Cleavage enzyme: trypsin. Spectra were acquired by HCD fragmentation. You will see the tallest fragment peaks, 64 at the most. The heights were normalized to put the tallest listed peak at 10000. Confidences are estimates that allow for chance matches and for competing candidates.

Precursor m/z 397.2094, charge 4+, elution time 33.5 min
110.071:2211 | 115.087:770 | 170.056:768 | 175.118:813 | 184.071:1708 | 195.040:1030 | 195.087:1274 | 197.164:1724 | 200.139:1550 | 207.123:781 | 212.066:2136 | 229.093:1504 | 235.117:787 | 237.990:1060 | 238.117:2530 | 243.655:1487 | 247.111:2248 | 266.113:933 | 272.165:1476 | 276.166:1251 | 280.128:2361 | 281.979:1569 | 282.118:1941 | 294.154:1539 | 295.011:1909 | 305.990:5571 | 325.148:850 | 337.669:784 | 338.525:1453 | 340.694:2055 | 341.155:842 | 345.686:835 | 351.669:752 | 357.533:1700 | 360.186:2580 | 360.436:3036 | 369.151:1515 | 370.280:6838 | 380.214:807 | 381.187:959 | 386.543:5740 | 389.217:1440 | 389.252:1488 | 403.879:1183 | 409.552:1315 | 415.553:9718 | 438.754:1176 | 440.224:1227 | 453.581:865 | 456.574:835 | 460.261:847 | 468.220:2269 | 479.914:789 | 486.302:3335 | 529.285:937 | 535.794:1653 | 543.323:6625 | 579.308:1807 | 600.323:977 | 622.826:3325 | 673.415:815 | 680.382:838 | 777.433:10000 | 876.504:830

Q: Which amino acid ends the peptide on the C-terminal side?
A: Arginine, R.

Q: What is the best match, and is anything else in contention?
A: NNISSGHVPHGPLTR - near certain

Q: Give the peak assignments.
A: imm. H at 110.071, y_1 at 175.118, int. GH at 195.087, int. PH-CO at 207.123, b_2-NH3 at 212.066, b_2 at 229.093, int. PH at 235.117, y_4²⁺ at 243.655, y_5²⁺ at 272.165, y_2 at 276.166, int. SGH at 282.118, int. GHV at 294.154, b_3-NH3 at 325.148, y_9³⁺ at 338.525, y_6²⁺ at 340.694, y_10³⁺ at 357.533, int. SSGH at 369.151, y_7-H2O²⁺ at 380.214, int. SGHV at 381.187, y_11³⁺ at 386.543, y_7²⁺ at 389.217, y_3 at 389.252, y_12³⁺ at 415.553, y_8²⁺ at 438.754, y_4 at 486.302, y_10²⁺ at 535.794, y_5 at 543.323, y_11²⁺ at 579.308, y_12²⁺ at 622.826, y_6 at 680.382, y_7 at 777.433, y_8 at 876.504

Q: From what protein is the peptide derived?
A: Double-stranded RNA-binding protein Staufen homolog 1 (STAU1, O95793), residues 474 to 488.

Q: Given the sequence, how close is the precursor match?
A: The expected m/z is 397.2103, making the error -2.3 ppm.

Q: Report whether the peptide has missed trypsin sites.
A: No site was missed.

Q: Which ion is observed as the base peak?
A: That's y_7 at m/z 777.433, in other words the last 7 residues (PHGPLTR), charge 1+.